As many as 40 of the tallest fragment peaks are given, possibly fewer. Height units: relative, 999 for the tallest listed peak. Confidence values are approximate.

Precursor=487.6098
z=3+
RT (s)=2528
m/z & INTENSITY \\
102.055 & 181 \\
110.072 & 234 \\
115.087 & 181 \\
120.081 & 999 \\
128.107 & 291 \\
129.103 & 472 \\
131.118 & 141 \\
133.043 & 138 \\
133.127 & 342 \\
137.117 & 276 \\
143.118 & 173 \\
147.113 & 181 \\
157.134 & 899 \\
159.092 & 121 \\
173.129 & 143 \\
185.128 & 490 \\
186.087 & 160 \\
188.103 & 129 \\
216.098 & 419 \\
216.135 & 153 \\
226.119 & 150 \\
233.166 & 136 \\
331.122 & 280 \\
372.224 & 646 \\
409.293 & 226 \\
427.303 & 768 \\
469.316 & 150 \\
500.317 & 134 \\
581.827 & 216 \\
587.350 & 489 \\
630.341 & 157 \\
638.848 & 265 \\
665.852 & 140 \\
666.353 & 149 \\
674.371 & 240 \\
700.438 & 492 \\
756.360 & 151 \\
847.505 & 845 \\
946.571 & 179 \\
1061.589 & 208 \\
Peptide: LANTDVFLSKPQK
Chance of being right: 99%
PTMs: none
Chemical formula: C66H109N17O20
Mass error: +2.8 ppm
Share of listed intensity explained: 70%
Bond coverage: 11 of 12
Organism: Homo sapiens
Neutral mass: 1459.808 Da
Peak identities: imm. F (120.081); a2 (157.134); y7 (847.505); y3 (372.224); y6 (700.438); b2 (185.128); y5 (587.350); y1-H2O (129.103); internal-NT (216.098); internal-NTD (331.122); y11++ (638.848); y12++ (674.371); y10++ (581.827); y9 (1061.589); y1 (147.113); y8 (946.571); internal-AN (186.087); y11-NH3++ (630.341); internal-SK (216.135); internal-PQ (226.119); y12-NH3++ iso1 (666.353); y12-NH3++ (665.852); y4 (500.317); internal-NT-CO (188.103)

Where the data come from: The sample originates from Homo sapiens. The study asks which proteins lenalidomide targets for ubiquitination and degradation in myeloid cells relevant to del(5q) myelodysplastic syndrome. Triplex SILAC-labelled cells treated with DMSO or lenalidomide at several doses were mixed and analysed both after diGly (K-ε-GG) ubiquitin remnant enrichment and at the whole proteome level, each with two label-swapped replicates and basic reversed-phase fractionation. The spectra were recorded with HCD fragmentation.